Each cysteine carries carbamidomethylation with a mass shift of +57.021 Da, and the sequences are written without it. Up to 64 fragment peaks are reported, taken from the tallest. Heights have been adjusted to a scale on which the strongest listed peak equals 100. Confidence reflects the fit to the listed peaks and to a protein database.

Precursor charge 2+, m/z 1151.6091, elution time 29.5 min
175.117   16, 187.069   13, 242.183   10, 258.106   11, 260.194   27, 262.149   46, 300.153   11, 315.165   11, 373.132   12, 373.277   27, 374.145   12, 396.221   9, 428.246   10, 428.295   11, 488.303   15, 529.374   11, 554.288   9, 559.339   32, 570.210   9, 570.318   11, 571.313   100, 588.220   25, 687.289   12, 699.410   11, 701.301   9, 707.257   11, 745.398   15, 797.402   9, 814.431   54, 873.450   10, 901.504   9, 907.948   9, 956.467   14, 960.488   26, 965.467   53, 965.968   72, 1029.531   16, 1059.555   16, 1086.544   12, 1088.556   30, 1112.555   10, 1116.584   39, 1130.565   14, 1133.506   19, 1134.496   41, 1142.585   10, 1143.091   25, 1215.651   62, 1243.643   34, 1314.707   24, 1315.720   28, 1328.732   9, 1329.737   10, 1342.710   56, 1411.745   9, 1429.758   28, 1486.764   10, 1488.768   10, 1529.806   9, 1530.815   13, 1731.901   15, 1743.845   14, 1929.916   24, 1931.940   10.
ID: RVSIDKDNTTIVSGAGEADIIK (0.99)
Mods: none | Calculated mass: 2301.2176 Da | Error: -6.1 ppm | Intensity explained: 67% | Backbone bonds with an ion: 14 of 21 | Protein's organism: Flavobacterium johnsoniae | Order not shown by the fragments: R1-D5, N8-T9, G16-E17, I21-K22
Fragment ions:
175.117   16 (n/a), 187.069   13 (GE internal), 242.183   10 (y2-18), 258.106   11 (AGE internal), 260.194   27 (y2), 262.149   46 (n/a), 300.153   11 (ADI internal), 315.165   11 (VSGA internal), 373.132   12 (GEAD internal), 373.277   27 (y3), 374.145   12 (n/a), 396.221   9 (n/a), 428.246   10 (n/a), 428.295   11 (n/a), 488.303   15 (y4), 529.374   11 (n/a), 554.288   9 (b5-17), 559.339   32 (y5), 570.210   9 (n/a), 570.318   11 (n/a), 571.313   100 (b5), 588.220   25 (n/a), 687.289   12 (n/a), 699.410   11 (b6), 701.301   9 (n/a), 707.257   11 (n/a), 745.398   15 (y7), 797.402   9 (b7-17), 814.431   54 (b7), 873.450   10 (y9), 901.504   9 (n/a), 907.948   9 (b18^2), 956.467   14 (b19-18^2), 960.488   26 (y10), 965.467   53 (b19^2), 965.968   72 (b19^2 13C), 1029.531   16 (b9), 1059.555   16 (y11), 1086.544   12 (n/a), 1088.556   30 (n/a), 1112.555   10 (b10-18), 1116.584   39 (n/a), 1130.565   14 (b10), 1133.506   19 (n/a), 1134.496   41 (n/a), 1142.585   10 (parent-18^2), 1143.091   25 (parent-17^2), 1215.651   62 (a11), 1243.643   34 (b11), 1314.707   24 (n/a), 1315.720   28 (n/a), 1328.732   9 (n/a), 1329.737   10 (n/a), 1342.710   56 (b12), 1411.745   9 (b13-18), 1429.758   28 (b13), 1486.764   10 (b14), 1488.768   10 (y15), 1529.806   9 (n/a), 1530.815   13 (n/a), 1731.901   15 (y17), 1743.845   14 (b17), 1929.916   24 (b19), 1931.940   10 (n/a).

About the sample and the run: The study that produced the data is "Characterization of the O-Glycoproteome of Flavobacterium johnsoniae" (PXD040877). Sample organism: Flavobacterium johnsoniae UW101. The sample: strain: UW101; material: soluble fraction; extract: SDS-PAGE gel bands, trypsin digest. enzyme=trypsin. The instrument was Orbitrap Fusion Lumos.